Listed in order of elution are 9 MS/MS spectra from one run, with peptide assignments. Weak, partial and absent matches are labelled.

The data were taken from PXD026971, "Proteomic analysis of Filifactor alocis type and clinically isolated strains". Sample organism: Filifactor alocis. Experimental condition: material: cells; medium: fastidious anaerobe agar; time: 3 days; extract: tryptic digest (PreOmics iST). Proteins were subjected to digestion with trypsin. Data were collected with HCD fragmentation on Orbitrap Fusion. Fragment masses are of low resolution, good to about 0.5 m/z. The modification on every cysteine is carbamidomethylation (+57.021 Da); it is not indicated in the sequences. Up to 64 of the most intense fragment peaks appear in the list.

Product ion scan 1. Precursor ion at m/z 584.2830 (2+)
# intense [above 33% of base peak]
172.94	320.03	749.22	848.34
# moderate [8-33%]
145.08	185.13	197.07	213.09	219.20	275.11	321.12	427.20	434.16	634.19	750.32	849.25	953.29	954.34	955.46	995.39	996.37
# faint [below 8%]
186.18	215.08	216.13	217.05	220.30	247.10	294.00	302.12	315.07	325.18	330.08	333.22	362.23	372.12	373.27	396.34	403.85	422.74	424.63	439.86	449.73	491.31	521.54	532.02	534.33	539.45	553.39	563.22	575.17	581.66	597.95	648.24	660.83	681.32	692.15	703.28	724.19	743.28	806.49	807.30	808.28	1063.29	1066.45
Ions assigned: 333.22 y(3) +GEK, 434.16 y(4) +T, 563.22 y(5) +E, 634.19 y(6) +A, 749.22 y(7) +N[Deamidated], 848.34 y(8) +V, 424.63 y(8)++, 995.39 y(9) +F, 1066.45 y(10) +A, 172.94 b(2) +TA, 320.03 b(3) +F, 315.07 y(3)-H2O, 302.12 b(3)-H2O, 145.08 a(2), 807.30 a(8), 575.17 parent-H2O++, 750.32 y(7) isotope, 849.25 y(8) isotope, 996.37 y(9) isotope
Best candidate: TAFVN[Deamidated]AETGEK
Probability: 0.99
Backbone bonds with an ion: 8 of 10
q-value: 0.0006
Precursor neutral mass: 1166.551 Da

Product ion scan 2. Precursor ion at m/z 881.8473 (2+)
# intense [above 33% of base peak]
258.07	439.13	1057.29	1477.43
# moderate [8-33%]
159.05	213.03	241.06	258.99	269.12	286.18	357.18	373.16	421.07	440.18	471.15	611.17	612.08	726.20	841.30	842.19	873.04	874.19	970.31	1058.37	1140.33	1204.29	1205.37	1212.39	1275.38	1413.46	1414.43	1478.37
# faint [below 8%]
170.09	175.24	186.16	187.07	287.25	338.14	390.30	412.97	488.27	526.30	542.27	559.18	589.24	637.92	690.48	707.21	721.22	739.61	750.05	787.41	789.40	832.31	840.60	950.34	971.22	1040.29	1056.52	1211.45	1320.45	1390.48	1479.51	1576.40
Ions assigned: 338.14 y(2) +YR, 439.13 y(3) +T, 611.17 y(5) +GN[Deamidated], 726.20 y(6) +D, 841.30 y(7) +D, 970.31 y(8) +E, 1057.29 y(9) +S, 1204.29 y(10) +M[Oxidation], 1275.38 y(11) +A, 1390.48 y(12) +D, 1477.43 y(13) +S, 1576.40 y(14) +V, 286.18 b(2) +WV, 373.16 b(3) +S, 488.27 b(4) +D, 559.18 b(5) +A, 1040.29 y(9)-NH3, 258.07 a(2), 421.07 y(7)++ or y(3)-H2O, 873.04 parent-H2O++, 440.18 y(3) isotope, 612.08 y(5) isotope, 971.22 y(8) isotope, 1058.37 y(9) isotope, 1205.37 y(10) isotope, 1478.37 y(13) isotope
Best candidate: WVSDAM[Oxidation]SEDDGN[Deamidated]TYR
Probability: 0.95
Backbone bonds with an ion: 12 of 14
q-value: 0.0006
Precursor neutral mass: 1761.680 Da

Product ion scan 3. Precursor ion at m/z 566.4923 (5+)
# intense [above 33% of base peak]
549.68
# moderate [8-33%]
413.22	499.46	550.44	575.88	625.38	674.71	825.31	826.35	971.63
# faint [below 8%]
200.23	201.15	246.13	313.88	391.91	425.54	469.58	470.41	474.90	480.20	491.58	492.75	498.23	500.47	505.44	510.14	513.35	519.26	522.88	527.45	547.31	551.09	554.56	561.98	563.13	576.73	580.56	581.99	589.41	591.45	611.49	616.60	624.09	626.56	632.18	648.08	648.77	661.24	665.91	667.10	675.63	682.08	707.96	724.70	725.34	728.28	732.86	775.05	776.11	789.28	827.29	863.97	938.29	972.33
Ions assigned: 246.13 y(2) +AR, 498.23 y(4) +HD, 728.28 y(6) +TE, 825.31 y(7) +P, 413.22 y(7)++, 499.46 b(5), 575.88 b(12)++, 625.38 b(13)++ +V, 674.71 b(14)++ +V, 826.35 y(7) isotope
Best candidate: KIAADGEGASHLVVVEAQNLPTEHDAR with an M+1 precursor
Probability: 0.60
Other possibilities: KIAADGEGASHLVVVEAQN[Deamidated]LPTEHDAR (confidence 0.25); something else (confidence 0.15)
The extra dalton could be deamidation or an isotope peak.
Precursor neutral mass: 2827.425 Da (M+1 peak)

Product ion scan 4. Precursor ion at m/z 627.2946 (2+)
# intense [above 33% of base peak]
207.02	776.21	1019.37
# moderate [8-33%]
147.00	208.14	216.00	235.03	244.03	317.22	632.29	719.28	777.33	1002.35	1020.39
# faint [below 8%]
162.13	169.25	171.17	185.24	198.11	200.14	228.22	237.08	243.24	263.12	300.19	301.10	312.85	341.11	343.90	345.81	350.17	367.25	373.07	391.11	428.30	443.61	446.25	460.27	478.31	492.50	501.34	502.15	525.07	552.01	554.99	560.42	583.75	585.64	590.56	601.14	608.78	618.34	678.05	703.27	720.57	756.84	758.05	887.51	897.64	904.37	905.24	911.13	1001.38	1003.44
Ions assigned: 147.00 y(1) +K, 317.22 y(3) +GL, 446.25 y(4) +E, 632.29 y(5) +W, 719.28 y(6) +S, 776.21 y(7) +G, 904.37 y(8) +Q, 1019.37 y(9) +N[Deamidated], 235.03 b(2) +SF, 350.17 b(3) +N[Deamidated], 300.19 y(3)-NH3, 1001.38 y(9)-H2O, 1002.35 y(9)-NH3, 207.02 a(2), 777.33 y(7) isotope, 905.24 y(8) isotope, 1003.44 y(9)-NH3 isotope, 1020.39 y(9) isotope
Best candidate: SFN[Deamidated]QGSWEGLK
Probability: 0.98
Backbone bonds with an ion: 8 of 10
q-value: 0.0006
Precursor neutral mass: 1252.575 Da

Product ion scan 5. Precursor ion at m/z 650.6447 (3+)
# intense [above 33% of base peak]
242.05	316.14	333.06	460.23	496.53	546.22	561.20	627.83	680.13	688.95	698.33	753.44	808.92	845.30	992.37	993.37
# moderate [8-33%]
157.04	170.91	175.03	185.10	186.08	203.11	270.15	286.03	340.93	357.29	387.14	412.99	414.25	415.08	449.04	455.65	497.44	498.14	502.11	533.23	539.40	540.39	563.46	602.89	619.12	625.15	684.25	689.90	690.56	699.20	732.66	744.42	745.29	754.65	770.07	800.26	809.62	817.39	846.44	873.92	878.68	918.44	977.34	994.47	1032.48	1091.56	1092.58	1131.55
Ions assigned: 460.23 y(5), 561.20 y(6) +T, 698.33 y(7) +H, 845.30 y(8) +F, 992.37 y(9) +F, 1091.56 y(10) +V, 546.22 y(10)++, 602.89 y(11)++ +L, 688.95 y(13)++ +GD, 753.44 y(14)++ +E, 817.39 y(15)++ +Q, 873.92 y(16)++ +L, 203.11 b(2) +SD, 316.14 b(3) +L, 185.10 b(2)-H2O, 175.03 y(1) or a(2), 699.20 y(7) isotope, 846.44 y(8) isotope, 993.37 y(9) isotope, 1092.58 y(10) isotope
Best candidate: SDLQEGDLVFFHTGGGNR with an M+1 precursor
Probability: 0.99
Backbone bonds with an ion: 11 of 17
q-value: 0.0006
Precursor neutral mass: 1948.912 Da (M+1 peak)

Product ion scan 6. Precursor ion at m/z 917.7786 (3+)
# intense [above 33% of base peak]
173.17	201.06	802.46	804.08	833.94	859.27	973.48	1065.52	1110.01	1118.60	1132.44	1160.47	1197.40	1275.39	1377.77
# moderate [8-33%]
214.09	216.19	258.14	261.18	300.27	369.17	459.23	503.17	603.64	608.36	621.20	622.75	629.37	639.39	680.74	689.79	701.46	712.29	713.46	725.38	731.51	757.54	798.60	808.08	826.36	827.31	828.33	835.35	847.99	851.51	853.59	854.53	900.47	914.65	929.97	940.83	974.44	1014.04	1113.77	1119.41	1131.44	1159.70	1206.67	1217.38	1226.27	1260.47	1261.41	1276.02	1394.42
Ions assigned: 261.18 y(3) +GGK, 503.17 y(5) +LE, 731.51 y(7) +DI, 802.46 y(8) +A, 859.27 y(9) +G, 973.48 y(10) +N, 1131.44 y(12) +GT, 1260.47 y(13) +E, 826.36 y(16)++ +DYL, 1118.60 y(21)++, 1226.27 y(23)++ +NT, 1275.39 y(24)++ +V, 201.06 b(2) +SI, 300.27 b(3) +V, 713.46 b(7), 1377.77 b(12), 689.79 b(12)++, 173.17 a(2), 974.44 y(10) isotope
Best candidate: SIVNTPTDRDDYLEGTNGADILEGGK with an M+1 precursor
Probability: 0.98
Backbone bonds with an ion: 14 of 25
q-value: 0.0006
Precursor neutral mass: 2750.314 Da (M+1 peak)

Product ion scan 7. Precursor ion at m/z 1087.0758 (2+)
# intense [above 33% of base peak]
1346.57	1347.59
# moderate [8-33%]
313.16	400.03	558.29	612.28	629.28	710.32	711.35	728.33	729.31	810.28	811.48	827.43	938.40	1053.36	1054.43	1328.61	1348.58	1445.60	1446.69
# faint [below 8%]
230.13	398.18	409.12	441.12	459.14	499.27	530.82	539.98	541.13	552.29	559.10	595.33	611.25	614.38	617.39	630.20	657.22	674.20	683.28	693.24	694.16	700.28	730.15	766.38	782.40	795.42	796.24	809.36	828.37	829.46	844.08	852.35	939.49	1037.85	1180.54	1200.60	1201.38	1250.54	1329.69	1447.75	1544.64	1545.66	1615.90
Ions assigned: 552.29 y(4), 938.40 y(8), 1053.36 y(9) +N[Deamidated], 1346.57 y(12) +PPV, 1445.60 y(13) +V, 1615.90 y(15) +AV, 230.13 b(2) +ND, 459.14 b(4) +TQ, 558.29 b(5) +V, 629.28 b(6) +A, 728.33 b(7) +V, 827.43 b(8) +V, 1328.61 y(12)-H2O, 313.16 b(3)-H2O, 441.12 b(4)-H2O, 611.25 b(6)-H2O, 612.28 b(6)-NH3, 710.32 b(7)-H2O, 711.35 b(7)-NH3, 809.36 b(8)-H2O, 810.28 b(8)-NH3, 700.28 a(7), 559.10 b(5) isotope, 630.20 b(6) isotope, 729.31 b(7) isotope, 828.37 b(8) isotope, 939.49 y(8) isotope, 1347.59 y(12) isotope, 1446.69 y(13) isotope
Best candidate: NDTQVAVVPPVN[Deamidated]SVTVELYK
Probability: 0.80
Other possibilities: something else (confidence 0.20)
Precursor neutral mass: 2172.137 Da

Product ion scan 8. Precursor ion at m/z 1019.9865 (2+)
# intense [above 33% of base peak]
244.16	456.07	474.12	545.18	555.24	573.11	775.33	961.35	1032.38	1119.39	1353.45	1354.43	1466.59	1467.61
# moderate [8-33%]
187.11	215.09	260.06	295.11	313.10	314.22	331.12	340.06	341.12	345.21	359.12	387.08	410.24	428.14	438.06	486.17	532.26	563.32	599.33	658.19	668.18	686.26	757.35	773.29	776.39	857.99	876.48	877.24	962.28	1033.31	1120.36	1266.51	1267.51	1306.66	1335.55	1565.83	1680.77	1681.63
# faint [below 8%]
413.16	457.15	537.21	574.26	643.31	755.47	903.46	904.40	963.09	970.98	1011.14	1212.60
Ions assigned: 244.16 y(2) +PK, 345.21 y(3) +T, 563.32 y(5) +FA, 775.33 y(7) +PD, 904.40 y(8) +E, 961.35 y(9) +G, 1032.38 y(10) +A, 1119.39 y(11) +S, 1266.51 y(12) +F, 1353.45 y(13) +S, 1466.59 y(14) +I, 1565.83 y(15) +V, 1680.77 y(16) +D, 260.06 b(3) +SN[Deamidated]G, 359.12 b(4) +V, 474.12 b(5) +D, 573.11 b(6) +V, 686.26 b(7) +I, 773.29 b(8) +S, 757.35 y(7)-H2O, 1335.55 y(13)-H2O, 341.12 b(4)-H2O, 456.07 b(5)-H2O, 555.24 b(6)-H2O, 903.46 b(9)-NH3, 331.12 a(4), 658.19 a(7), 545.18 a(6) or y(5)-H2O, 668.18 b(7)-H2O or y(13)-H2O++, 1011.14 parent-H2O++, 574.26 b(6) isotope, 776.39 y(7) isotope, 962.28 y(9) isotope, 1033.31 y(10) isotope, 1120.36 y(11) isotope, 1267.51 y(12) isotope, 1354.43 y(13) isotope, 1467.61 y(14) isotope
Best candidate: SN[Deamidated]GVDVISFSAGEPDFATPK
Probability: 0.98
Backbone bonds with an ion: 14 of 19
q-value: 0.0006
Precursor neutral mass: 2037.958 Da

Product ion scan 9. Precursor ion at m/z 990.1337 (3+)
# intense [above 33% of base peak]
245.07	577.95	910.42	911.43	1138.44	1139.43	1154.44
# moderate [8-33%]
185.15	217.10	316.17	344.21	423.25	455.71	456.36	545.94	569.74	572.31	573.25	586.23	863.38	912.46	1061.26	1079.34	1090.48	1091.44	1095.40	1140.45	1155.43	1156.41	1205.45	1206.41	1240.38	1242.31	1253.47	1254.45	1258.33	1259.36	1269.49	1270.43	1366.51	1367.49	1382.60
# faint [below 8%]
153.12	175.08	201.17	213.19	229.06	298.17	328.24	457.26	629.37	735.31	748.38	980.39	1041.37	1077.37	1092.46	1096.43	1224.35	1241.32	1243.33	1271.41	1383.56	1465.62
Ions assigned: 423.25 y(3) +FTR, 586.23 y(4) +Y, 910.42 y(7) +PNL, 455.71 y(7)++, 1041.37 y(8) +M, 1138.44 y(9) +P, 569.74 y(9)++, 1253.47 y(10) +D, 1366.51 y(11) +I, 1465.62 y(12) +V, 316.17 b(3) +TTL, 1095.40 b(10), 1258.33 b(11) +Y, 298.17 b(3)-H2O, 1077.37 b(10)-H2O, 1240.38 b(11)-H2O, 911.43 y(7) isotope, 1096.43 b(10) isotope, 1139.43 y(9) isotope, 1241.32 b(11)-H2O isotope, 1254.45 y(10) isotope, 1259.36 b(11) isotope, 1367.49 y(11) isotope
Best candidate: TTLSDM[Oxidation]VDSEYPFVIDPMPNLYFTR with an M+1 precursor
Probability: 0.90
Other possibilities: TTLSDMVDSEYPFVIDPM[Oxidation]PNLYFTR with an M+1 precursor (confidence 0.10)
The peaks do not settle the modification site.
Backbone bonds with an ion: 11 of 24
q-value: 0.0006
Precursor neutral mass: 2967.379 Da (M+1 peak)